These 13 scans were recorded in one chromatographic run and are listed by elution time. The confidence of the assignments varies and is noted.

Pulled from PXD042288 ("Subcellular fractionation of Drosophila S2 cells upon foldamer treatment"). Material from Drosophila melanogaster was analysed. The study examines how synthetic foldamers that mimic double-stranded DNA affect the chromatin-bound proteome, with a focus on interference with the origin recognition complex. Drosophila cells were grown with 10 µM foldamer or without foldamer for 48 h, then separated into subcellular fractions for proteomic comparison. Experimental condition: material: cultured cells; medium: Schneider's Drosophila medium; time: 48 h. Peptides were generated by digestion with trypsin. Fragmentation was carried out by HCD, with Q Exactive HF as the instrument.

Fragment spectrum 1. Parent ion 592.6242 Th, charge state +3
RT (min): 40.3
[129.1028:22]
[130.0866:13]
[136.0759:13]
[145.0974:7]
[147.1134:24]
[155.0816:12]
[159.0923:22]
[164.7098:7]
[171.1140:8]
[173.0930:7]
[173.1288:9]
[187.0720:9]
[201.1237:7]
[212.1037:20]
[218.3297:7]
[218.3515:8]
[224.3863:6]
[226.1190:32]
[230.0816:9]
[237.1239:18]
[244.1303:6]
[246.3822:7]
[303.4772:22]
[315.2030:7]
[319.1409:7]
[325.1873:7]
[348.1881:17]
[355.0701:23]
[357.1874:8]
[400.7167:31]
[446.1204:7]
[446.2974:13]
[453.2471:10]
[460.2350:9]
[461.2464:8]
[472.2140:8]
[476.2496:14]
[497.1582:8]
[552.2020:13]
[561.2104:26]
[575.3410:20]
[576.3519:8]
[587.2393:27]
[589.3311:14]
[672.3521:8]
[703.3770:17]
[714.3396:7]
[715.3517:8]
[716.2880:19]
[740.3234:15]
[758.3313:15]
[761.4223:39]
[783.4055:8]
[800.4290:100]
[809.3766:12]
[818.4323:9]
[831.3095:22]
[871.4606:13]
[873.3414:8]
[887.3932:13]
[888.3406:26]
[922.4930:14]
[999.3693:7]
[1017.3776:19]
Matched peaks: y1 at 147.1134, y3 at 348.1881, y4 at 476.2496, y5 at 589.3311, y6 at 703.3770, y7 at 800.4290, y7²⁺ at 400.7167, y8 at 871.4606, b2 at 173.0930, b3 at 244.1303, b9 at 758.3313, y1-H2O at 129.1028, y1-NH3 at 130.0866, y7-NH3 at 783.4055, b2-H2O at 155.0816, b3-H2O at 226.1190, b4-H2O at 325.1873, b9-H2O at 740.3234, b10-H2O at 887.3932, a2 at 145.0974, PNIQ internal at 453.2471
Leading candidate: ATAVGDEGGFAPNIQSNK - almost certain
Matched intensity: 41% | Bonds covered: 10 of 17

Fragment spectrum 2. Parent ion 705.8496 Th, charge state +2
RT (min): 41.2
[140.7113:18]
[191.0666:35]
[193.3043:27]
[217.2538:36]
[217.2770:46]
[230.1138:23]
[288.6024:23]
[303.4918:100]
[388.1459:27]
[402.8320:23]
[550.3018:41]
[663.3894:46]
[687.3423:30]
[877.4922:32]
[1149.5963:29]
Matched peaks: y2 at 191.0666, b5 at 550.3018, b6 at 663.3894, b8 at 877.4922, b11 at 1149.5963, DTNG internal at 388.1459
Leading candidate: LAVHEIVDTNGAGD - highly likely
Matched intensity: 39% | Bonds covered: 5 of 13

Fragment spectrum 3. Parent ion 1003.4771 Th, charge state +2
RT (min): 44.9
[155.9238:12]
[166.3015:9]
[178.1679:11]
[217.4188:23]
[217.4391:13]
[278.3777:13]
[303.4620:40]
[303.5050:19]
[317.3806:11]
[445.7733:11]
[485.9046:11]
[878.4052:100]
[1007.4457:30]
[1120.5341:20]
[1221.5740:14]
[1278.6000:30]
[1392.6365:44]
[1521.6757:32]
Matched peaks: y7 at 878.4052, y8 at 1007.4457, y9 at 1120.5341, y10 at 1221.5740, y11 at 1278.6000, y12 at 1392.6365, y13 at 1521.6757
Leading candidate: QAATLENGTIEPGTEW[Trp->Kynurenin]ER - less likely

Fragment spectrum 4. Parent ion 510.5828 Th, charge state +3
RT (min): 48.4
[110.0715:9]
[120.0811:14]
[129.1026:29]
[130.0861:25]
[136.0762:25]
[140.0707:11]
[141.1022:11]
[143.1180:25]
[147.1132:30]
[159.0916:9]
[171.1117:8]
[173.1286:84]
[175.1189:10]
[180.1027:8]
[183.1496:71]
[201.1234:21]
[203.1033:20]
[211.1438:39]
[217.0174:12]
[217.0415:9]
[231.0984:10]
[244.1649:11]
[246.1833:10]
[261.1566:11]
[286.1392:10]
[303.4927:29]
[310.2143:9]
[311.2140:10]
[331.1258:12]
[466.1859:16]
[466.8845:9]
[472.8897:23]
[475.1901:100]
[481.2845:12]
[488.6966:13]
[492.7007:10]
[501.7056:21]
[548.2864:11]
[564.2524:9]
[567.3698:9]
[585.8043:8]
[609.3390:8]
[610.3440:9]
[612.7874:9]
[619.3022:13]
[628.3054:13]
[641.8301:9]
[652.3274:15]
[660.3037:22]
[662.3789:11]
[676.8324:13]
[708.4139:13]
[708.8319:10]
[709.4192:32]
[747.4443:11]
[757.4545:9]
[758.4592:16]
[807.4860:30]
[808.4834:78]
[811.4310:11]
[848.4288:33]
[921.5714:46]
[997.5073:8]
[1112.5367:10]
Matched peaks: y1 at 147.1132, y2 at 246.1833, y7 at 811.4310, y13²⁺ at 660.3037, y14²⁺ at 708.8319, y14³⁺ at 472.8897, b2 at 211.1438, y1-H2O at 129.1026, y1-NH3 at 130.0861, y4-NH3²⁺ at 201.1234, y7-CH4SO at 747.4443, y13-CH4SO²⁺ at 628.3054, y14-CH4SO²⁺ at 676.8324, a2 at 183.1496, Imm-F at 120.0811
Leading candidate: LPAAGVGDM[Oxidation]FVATVK with a calcium ion in place of two protons (+37.947 Da); the site is not settled - about even

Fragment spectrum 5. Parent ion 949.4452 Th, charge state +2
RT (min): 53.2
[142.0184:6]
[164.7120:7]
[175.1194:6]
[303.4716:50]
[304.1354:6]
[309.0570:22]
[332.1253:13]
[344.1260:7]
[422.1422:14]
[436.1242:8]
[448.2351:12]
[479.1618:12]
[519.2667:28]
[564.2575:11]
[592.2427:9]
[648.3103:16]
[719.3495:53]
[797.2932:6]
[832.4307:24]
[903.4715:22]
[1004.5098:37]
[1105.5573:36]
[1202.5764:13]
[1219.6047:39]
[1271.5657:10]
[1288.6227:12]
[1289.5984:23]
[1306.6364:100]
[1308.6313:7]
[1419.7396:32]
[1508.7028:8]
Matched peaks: y1 at 175.1194, y3 at 448.2351, y4 at 519.2667, y5 at 648.3103, y6 at 719.3495, y7 at 832.4307, y8 at 903.4715, y9 at 1004.5098, y10 at 1105.5573, y11 at 1219.6047, y12 at 1306.6364, y13 at 1419.7396, b3 at 332.1253, b4 at 479.1618, b5 at 592.2427, y11-NH3 at 1202.5764, y12-H2O at 1288.6227, y12-NH3 at 1289.5984, a3 at 304.1354, C[+58.0055]M[+15.9949] internal at 309.0570, C[+58.0055]M[+15.9949]L internal at 422.1422
Leading candidate: AVC[+58.0055]M[+15.9949]LSNTTAIAEAW[+15.9949]AR - about even

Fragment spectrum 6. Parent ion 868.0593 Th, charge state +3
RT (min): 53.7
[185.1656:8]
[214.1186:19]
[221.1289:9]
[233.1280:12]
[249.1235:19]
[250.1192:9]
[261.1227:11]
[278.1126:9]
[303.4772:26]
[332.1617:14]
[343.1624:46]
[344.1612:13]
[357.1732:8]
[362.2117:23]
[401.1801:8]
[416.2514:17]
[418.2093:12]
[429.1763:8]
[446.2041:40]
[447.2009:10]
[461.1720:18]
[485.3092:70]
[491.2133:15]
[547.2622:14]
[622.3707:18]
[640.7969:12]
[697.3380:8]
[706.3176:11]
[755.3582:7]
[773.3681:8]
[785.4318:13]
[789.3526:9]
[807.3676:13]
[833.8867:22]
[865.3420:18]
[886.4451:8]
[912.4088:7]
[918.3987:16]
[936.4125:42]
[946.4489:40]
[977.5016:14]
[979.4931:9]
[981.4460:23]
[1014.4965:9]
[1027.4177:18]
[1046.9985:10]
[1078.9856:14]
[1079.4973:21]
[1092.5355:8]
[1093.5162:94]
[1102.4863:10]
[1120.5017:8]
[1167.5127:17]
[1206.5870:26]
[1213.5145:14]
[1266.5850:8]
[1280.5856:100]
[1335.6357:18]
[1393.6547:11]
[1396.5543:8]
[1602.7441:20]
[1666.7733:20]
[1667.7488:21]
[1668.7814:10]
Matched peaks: y5 at 485.3092, y6 at 622.3707, y7 at 785.4318, y8 at 946.4489, y9 at 1093.5162, y9²⁺ at 547.2622, y10 at 1206.5870, y11 at 1335.6357, y14 at 1666.7733, y14²⁺ at 833.8867, y18²⁺ at 1078.9856, b3 at 332.1617, b4 at 446.2041, b6 at 706.3176, b7 at 807.3676, b8 at 936.4125, b10 at 1120.5017, b4-NH3 at 429.1763, b7-H2O at 789.3526, b8-H2O at 918.3987, b10-H2O at 1102.4863, a4 at 418.2093, PY-CO internal at 233.1280, YN-CO internal at 250.1192, PY internal at 261.1227, YN internal at 278.1126, EPSM[+15.9949] internal at 461.1720, PYTE internal at 491.2133
Leading candidate: PAYNPYTEPSM[+15.9949]EIFC[+58.0055]YHPGLAK - highly likely

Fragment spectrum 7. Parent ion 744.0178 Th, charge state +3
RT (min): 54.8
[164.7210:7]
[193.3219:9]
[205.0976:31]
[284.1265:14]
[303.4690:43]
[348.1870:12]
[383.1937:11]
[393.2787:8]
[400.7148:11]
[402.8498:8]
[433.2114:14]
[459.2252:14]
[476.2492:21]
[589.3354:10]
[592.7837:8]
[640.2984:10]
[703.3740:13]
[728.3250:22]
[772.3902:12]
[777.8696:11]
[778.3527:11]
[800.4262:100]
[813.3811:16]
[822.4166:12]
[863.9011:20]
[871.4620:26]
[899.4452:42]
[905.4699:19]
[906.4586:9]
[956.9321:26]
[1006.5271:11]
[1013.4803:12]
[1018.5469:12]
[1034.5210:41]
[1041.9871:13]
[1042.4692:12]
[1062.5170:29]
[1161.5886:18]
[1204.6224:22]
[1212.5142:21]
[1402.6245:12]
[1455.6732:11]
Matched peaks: y3 at 348.1870, y4 at 476.2492, y5 at 589.3354, y6 at 703.3740, y7 at 800.4262, y7²⁺ at 400.7148, y8 at 871.4620, y9 at 1018.5469, y14 at 1455.6732, y14²⁺ at 728.3250, y15²⁺ at 777.8696, y16²⁺ at 813.3811, y17²⁺ at 863.9011, y19²⁺ at 956.9321, y20²⁺ at 1013.4803, y21²⁺ at 1041.9871, b2 at 205.0976, b4 at 433.2114, b13 at 1212.5142, y4-NH3 at 459.2252
Leading candidate: FGLDATAVGDEGGFAPNIQSNK plus a sodium ion in place of a proton (+21.982 Da), site not determined - highly likely

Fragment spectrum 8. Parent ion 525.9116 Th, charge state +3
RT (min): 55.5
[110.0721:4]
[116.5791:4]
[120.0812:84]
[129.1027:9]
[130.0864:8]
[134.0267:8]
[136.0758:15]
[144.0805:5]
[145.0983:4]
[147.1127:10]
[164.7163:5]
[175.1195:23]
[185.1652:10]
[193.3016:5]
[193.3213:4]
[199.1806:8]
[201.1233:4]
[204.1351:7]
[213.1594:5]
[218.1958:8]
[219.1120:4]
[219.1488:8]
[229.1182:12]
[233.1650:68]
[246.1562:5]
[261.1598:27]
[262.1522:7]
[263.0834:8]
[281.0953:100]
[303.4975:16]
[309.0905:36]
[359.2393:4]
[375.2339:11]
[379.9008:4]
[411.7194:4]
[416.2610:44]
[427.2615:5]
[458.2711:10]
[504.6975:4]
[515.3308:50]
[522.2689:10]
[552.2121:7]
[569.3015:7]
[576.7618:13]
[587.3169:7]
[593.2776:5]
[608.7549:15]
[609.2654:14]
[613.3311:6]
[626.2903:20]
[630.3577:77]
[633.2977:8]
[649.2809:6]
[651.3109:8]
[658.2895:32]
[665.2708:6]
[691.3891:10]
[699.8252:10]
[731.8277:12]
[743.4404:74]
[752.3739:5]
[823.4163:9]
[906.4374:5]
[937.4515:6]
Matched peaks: y1 at 175.1195, y2 at 262.1522, y3 at 375.2339, y9²⁺ at 552.2121, y10²⁺ at 608.7549, y11²⁺ at 658.2895, y12²⁺ at 731.8277, b2 at 261.1598, b5 at 626.2903, y11-H2O²⁺ at 649.2809, a2 at 233.1650, Imm-F at 120.0812
Leading candidate: LFVLDEADEMLSR, carrying a potassium ion in place of a proton (+37.956 Da) at an undetermined site - highly likely

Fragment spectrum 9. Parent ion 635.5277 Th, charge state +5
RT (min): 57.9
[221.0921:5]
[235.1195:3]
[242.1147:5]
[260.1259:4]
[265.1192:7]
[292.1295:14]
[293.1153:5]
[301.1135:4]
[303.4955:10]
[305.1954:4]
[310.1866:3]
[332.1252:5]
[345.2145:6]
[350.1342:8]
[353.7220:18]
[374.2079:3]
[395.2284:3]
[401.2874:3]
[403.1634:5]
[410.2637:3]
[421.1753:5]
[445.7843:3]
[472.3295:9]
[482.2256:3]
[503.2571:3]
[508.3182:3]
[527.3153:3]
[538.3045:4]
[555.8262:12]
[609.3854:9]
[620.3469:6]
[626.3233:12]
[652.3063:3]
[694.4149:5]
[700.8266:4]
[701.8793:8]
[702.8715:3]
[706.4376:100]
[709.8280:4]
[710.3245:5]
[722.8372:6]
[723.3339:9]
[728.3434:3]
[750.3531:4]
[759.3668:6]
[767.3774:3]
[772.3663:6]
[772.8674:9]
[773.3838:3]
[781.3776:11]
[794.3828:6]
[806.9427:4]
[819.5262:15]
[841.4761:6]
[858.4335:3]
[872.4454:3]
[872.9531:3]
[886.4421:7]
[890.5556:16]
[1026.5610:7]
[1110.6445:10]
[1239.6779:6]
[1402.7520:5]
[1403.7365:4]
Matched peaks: y3 at 401.2874, y4 at 472.3295, y5 at 609.3854, y5²⁺ at 305.1954, y6 at 706.4376, y6²⁺ at 353.7220, y7 at 819.5262, y7²⁺ at 410.2637, y8 at 890.5556, y8²⁺ at 445.7843, y9²⁺ at 527.3153, y10 at 1110.6445, y10²⁺ at 555.8262, y11 at 1239.6779, y11²⁺ at 620.3469, y12 at 1402.7520, y12²⁺ at 701.8793, y14²⁺ at 806.9427, y14³⁺ at 538.3045, b3 at 260.1259, b16²⁺ at 781.3776, b18²⁺ at 886.4421, b3-H2O at 242.1147, b15-H2O²⁺ at 722.8372, b16-H2O²⁺ at 772.3663, GY internal at 221.0921, PH internal at 235.1195, YE-CO internal at 265.1192, GYA internal at 292.1295, YE internal at 293.1153, YEG-H2O internal at 332.1252, YEG internal at 350.1342, PIY internal at 374.2079, EGYA internal at 421.1753, PIYEGY internal at 723.3339, b16-H2O²⁺ isotope at 772.8674
Leading candidate: TTGIVLDSGDGVSHTVPIYEGYALPHAILR with a sodium ion in place of a proton (+21.982 Da) (unlocalised) - about even

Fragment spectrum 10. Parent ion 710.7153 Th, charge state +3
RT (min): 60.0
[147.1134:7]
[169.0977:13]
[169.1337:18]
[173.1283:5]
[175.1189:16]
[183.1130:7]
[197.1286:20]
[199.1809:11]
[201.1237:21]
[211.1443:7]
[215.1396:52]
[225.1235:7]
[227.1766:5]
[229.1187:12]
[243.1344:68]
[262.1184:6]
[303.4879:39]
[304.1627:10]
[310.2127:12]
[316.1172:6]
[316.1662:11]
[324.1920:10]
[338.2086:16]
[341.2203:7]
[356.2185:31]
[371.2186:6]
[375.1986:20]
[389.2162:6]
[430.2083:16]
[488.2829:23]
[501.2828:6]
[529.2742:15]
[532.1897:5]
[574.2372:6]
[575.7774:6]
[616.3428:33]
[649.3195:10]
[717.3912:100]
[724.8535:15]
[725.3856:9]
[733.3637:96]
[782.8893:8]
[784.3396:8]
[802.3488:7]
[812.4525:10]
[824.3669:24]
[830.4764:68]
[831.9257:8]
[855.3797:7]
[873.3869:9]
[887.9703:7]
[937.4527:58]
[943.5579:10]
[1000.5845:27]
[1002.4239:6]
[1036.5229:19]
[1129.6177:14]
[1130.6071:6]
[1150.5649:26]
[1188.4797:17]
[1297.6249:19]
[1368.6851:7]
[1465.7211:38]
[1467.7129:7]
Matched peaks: y1 at 147.1134, y4 at 389.2162, y9 at 824.3669, y10 at 937.4527, y11 at 1036.5229, y12 at 1150.5649, y13 at 1297.6249, y13²⁺ at 649.3195, y15 at 1465.7211, y15²⁺ at 733.3637, y18²⁺ at 887.9703, b2 at 243.1344, b3 at 356.2185, y15-NH3²⁺ at 724.8535, b2-H2O at 225.1235, b3-H2O at 338.2086, a2 at 215.1396, PA internal at 169.0977, PV-CO internal at 169.1337, PV internal at 197.1286, II-CO internal at 199.1809, LP internal at 211.1443, II internal at 227.1766, FN internal at 262.1184, LPV internal at 310.2127, PAF internal at 316.1662, PAFN internal at 430.2083, PAFNV internal at 529.2742
Leading candidate: EIILPVPAFNVIN[Ammonia-loss]GGSHAGNK - more likely than not

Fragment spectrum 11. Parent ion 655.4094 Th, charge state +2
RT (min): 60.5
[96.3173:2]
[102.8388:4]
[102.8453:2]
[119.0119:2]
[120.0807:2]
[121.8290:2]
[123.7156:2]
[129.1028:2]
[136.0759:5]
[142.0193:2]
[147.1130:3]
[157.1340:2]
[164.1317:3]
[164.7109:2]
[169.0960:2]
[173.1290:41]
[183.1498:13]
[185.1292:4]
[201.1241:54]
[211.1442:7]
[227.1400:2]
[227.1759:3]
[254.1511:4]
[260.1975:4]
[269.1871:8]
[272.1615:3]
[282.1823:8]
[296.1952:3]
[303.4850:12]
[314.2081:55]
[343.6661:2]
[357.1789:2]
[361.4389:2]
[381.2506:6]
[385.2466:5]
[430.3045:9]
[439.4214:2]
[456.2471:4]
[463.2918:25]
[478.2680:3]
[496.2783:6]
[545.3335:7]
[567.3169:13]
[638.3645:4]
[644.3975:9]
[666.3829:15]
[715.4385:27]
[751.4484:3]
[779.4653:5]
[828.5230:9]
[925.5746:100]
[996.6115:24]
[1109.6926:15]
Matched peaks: y1 at 147.1130, y2 at 260.1975, y4 at 430.3045, y5 at 545.3335, y6 at 644.3975, y7 at 715.4385, y8 at 828.5230, y9 at 925.5746, y9²⁺ at 463.2918, y10 at 996.6115, y11 at 1109.6926, b2 at 201.1241, b3 at 314.2081, b4 at 385.2466, y1-H2O at 129.1028, b3-H2O at 296.1952, a2 at 173.1290, LA-CO internal at 157.1340, AP internal at 169.0960, PI-CO internal at 183.1498, LA internal at 185.1292, PI internal at 211.1442, LL internal at 227.1759, LAP internal at 282.1823, AVDA internal at 357.1789, PIAV internal at 381.2506, PIAVD internal at 496.2783, PIAVDA internal at 567.3169
Leading candidate: SLLAPIAVDAVLK - almost certain
Matched intensity: 82% | Bonds covered: 10 of 12

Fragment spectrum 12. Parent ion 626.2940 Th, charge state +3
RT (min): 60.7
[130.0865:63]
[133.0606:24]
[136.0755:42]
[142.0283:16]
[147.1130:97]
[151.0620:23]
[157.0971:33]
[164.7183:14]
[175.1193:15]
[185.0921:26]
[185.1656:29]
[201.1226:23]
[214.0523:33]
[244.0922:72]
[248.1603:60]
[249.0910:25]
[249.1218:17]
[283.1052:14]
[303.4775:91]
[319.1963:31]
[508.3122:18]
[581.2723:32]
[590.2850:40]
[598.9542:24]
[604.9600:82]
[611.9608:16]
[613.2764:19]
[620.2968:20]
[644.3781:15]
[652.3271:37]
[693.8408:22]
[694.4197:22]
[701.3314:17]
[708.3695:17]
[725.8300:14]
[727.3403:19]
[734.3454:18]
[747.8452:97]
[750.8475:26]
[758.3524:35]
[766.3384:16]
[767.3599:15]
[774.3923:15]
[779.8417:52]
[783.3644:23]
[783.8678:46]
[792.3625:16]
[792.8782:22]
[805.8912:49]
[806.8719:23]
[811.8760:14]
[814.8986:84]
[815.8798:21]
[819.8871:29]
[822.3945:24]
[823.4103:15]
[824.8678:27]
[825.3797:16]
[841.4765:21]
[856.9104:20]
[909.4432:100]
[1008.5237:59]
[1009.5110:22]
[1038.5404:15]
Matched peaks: y1 at 147.1130, y2 at 248.1603, y3 at 319.1963, y6 at 652.3271, y12²⁺ at 693.8408, y13²⁺ at 758.3524, y14²⁺ at 814.8986, b2 at 249.0910, y1-NH3 at 130.0865, y14-H2O²⁺ at 805.8912, b2-CH4SO at 185.0921, p-CH4SO³⁺ at 604.9600, p-H2O³⁺ at 620.2968
Leading candidate: TM[Oxidation]LELLNQLDGFEATK and a calcium ion in place of two protons (+37.947 Da), position not fixed by the fragments - about even

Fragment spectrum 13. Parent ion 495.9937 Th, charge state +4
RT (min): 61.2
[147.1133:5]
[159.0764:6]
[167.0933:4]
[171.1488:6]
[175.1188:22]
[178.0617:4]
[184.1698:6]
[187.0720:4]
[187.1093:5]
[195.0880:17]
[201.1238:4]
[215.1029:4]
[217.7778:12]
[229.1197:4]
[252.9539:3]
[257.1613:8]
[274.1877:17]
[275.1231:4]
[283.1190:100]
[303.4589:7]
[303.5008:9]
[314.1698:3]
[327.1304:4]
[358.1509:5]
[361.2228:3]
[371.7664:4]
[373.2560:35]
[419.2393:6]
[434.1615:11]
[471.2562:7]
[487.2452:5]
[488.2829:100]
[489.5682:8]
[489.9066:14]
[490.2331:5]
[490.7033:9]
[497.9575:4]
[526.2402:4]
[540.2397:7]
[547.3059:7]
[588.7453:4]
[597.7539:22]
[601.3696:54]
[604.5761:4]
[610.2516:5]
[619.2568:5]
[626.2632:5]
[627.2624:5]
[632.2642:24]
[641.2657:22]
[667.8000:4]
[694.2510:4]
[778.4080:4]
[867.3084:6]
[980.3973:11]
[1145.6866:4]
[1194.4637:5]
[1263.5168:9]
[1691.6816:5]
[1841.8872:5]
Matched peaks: y1 at 175.1188, y2 at 274.1877, y3 at 373.2560, y4 at 488.2829, y5 at 601.3696, b2 at 195.0880, b3 at 358.1509, b8 at 867.3084, b8²⁺ at 434.1615, b9 at 980.3973, b9²⁺ at 490.7033, b10²⁺ at 540.2397, b11²⁺ at 597.7539, b12²⁺ at 641.2657, y2-NH3 at 257.1613, y4-NH3 at 471.2562, b11-H2O²⁺ at 588.7453, b12-H2O at 1263.5168, b12-H2O²⁺ at 632.2642, a2 at 167.0933, SV internal at 187.1093, LD-CO internal at 201.1238, VD internal at 215.1029, LD internal at 229.1197, AEL internal at 314.1698
Leading candidate: GHYTEGAELVDSVLDVVR, carrying a sodium ion in place of a proton (+21.982 Da) at an undetermined site - highly likely